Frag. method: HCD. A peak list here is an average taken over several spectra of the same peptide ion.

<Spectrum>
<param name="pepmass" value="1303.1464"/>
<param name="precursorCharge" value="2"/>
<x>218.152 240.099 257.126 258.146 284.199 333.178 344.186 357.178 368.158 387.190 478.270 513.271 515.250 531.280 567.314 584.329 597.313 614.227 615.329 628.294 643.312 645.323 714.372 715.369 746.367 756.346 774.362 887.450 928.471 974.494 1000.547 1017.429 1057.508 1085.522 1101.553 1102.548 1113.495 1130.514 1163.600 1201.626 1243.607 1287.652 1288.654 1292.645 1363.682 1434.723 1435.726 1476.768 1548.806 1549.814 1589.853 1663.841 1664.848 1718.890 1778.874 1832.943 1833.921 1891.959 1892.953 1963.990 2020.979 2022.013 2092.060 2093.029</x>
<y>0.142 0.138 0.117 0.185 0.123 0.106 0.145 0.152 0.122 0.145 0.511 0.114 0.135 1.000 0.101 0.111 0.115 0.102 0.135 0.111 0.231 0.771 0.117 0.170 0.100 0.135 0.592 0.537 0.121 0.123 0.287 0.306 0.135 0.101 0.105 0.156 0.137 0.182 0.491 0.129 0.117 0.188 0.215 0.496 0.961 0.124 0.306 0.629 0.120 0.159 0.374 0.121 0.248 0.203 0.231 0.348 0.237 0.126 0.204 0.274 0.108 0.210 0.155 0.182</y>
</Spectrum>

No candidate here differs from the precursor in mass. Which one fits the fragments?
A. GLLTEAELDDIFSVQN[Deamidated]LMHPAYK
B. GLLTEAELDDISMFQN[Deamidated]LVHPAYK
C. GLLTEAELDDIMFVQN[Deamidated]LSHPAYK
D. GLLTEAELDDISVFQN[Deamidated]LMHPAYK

(A)

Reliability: high, 98%
Peak annotations: 284.20 (b3) | 344.19 (LTE internal) | 357.18 (QN[Deamidated]L internal) | 478.27 (y4) | 567.31 (b6-H2O) | 615.33 (y5) | 714.37 (b7) | 746.37 (y6) | 974.49 (y8) | 1057.51 (b10) | 1085.52 (y9-NH3) | 1102.55 (y9) | 1201.63 (y10) | 1288.65 (y11) | 1435.73 (y12) | 1548.81 (y13) | 1549.81 (y13 iso1) | 1663.84 (y14) | 1778.87 (y15) | 1891.96 (y16) | 1892.95 (y16 iso1) | 2020.98 (y17) | 2022.01 (y17 iso1) | 2092.06 (y18)